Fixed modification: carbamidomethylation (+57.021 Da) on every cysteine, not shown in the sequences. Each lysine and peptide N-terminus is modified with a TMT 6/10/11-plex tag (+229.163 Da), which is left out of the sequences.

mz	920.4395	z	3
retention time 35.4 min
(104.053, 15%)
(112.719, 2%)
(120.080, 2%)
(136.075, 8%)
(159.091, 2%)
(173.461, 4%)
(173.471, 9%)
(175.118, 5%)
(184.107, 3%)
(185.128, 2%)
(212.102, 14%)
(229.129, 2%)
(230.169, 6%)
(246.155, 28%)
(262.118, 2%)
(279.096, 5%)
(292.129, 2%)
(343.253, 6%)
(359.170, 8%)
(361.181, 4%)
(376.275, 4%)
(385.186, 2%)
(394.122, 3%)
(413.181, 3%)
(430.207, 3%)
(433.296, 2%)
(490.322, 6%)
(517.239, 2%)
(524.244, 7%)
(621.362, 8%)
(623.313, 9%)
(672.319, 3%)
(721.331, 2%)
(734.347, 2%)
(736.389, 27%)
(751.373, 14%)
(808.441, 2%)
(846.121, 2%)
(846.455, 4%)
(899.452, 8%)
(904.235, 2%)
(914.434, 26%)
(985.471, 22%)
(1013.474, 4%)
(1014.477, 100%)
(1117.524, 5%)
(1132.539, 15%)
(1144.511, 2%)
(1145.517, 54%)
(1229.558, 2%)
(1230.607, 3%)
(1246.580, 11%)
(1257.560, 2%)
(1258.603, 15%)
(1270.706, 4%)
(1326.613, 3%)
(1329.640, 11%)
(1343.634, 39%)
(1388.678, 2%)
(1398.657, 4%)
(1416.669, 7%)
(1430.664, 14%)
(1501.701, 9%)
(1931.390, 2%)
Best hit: LFMDYDMLASPNFAYQVYDAR
Match confidence: secure, 99%
Molecular formula: C124[13C]4H184N27[15N]O36S2
Mass error: -0.3 ppm
Cleavages seen: 20 of 20
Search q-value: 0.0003
Assigned peaks:
104.053,Imm-M
120.080,Imm-F
136.075,Imm-Y
175.118,y1
184.107,int PN-CO
185.128,int LA
212.102,int PN
229.129,y2-NH3
230.169,tag ion
246.155,y2
262.118,int NF
279.096,int DY
292.129,int YQ
343.253,b1
359.170,int PNF
361.181,y3
394.122,int DYD
430.207,int PNFA
490.322,b2
524.244,y4
621.362,b3
623.313,y5
672.319,y11^2
721.331,int PNFAYQ
734.347,y6-NH3
736.389,b4
751.373,y6
899.452,b5
914.434,y7
985.471,y8
1014.477,b6
1117.524,a7
1132.539,y9
1145.517,b7
1229.558,y10-NH3
1230.607,a8
1246.580,y10
1258.603,b8
1326.613,y11-NH3
1329.640,b9
1343.634,y11
1388.678,a10
1398.657,b10-H2O
1416.669,b10
1430.664,y12
1501.701,y13

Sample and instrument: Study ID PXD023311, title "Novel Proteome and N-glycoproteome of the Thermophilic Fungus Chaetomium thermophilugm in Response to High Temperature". The sample is from Thermochaetoides thermophila. Sample conditions: strain: CGMCC 3.17990; material: mycelium; medium: CCM medium; time: 3 days growth; temperature: 30, 50 and 55 °C mixed in one TMT set; fraction: 11. Digestion of the proteins employed trypsin. Note that the data were acquired on Q Exactive Plus with HCD fragmentation.